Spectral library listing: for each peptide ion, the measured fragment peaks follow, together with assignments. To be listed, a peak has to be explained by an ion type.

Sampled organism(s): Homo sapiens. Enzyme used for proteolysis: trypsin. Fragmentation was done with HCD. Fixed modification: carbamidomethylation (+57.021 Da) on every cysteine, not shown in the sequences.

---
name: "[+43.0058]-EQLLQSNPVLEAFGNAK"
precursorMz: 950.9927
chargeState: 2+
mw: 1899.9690
mz: [145.060,147.112,173.056,197.128,214.154,218.149,242.150,273.120,283.102,301.114,310.210,319.141,386.202,389.215,414.198,510.294,527.282,536.286,607.319,736.361,849.450,1045.569,1159.623,1246.649,1357.677,1374.704]
intensity: [0.04,0.03,0.22,0.04,0.03,0.03,0.05,0.02,0.03,1.00,0.02,0.03,0.04,0.18,0.63,0.03,0.10,0.16,0.19,0.11,0.08,0.18,0.04,0.08,0.04,0.03]
assignment: ["a1+","y1+","b1+","int(PV)","int(QL-CO)","y2+","int(QL)","a2+","b2-H2O+","b2+","int(PVL)","int(FGN)","a3+","y4+","b3+","int(PVLEA)","b4+","y5+","y6+","y7+","y8+","y10+","y11+","y12+","y13-NH3+","y13+"]
Match probability: 0.99